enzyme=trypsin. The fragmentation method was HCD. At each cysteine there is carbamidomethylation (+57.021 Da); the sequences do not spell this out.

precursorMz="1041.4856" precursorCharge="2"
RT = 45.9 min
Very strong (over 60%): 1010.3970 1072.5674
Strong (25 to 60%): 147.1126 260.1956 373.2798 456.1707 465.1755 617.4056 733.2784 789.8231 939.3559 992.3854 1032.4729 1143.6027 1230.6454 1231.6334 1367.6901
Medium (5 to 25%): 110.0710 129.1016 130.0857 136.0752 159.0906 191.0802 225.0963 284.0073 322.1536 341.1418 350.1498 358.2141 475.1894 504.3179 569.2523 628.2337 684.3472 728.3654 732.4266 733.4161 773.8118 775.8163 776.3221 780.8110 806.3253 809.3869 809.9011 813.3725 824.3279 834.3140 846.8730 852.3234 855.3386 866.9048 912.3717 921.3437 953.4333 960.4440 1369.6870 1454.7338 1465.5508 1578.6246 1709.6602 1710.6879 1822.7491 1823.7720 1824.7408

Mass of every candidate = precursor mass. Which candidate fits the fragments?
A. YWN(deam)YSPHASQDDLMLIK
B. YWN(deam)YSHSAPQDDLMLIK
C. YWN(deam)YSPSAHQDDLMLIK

Select B (YWN(deam)YSHSAPQDDLMLIK).

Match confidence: 99%
Explained peaks:
1072.5674,y9
1010.3970,b8
465.1755,b3
1230.6454,y11
260.1956,y2
992.3854,b8-H2O
939.3559,b7
1143.6027,y10
373.2798,y3
733.2784,b12^2+
147.1126,y1
789.8231,b13^2+
617.4056,y5
456.1707,PQDD internal
1367.6901,y12
1032.4729,prec-H2O^2+
852.3234,b6
350.1498,b2
504.3179,y4
136.0752,immonium Y
732.4266,y6
322.1536,a2
1465.5508,b12
1454.7338,y13
824.3279,a6
834.3140,b6-H2O
684.3472,y12^2+
866.9048,y15^2+
1578.6246,b13
1709.6602,b14
921.3437,b7-H2O
780.8110,b13-H2O^2+
130.0857,y1-NH3
129.1016,y1-H2O
225.0963,SH internal
159.0906,immonium W
341.1418,PQD internal
569.2523,PQDDL internal
1822.7491,b15
855.3386,b14^2+
110.0710,immonium H
809.3869,y14^2+
628.2337,b4
358.2141,LML internal
475.1894,YSHS internal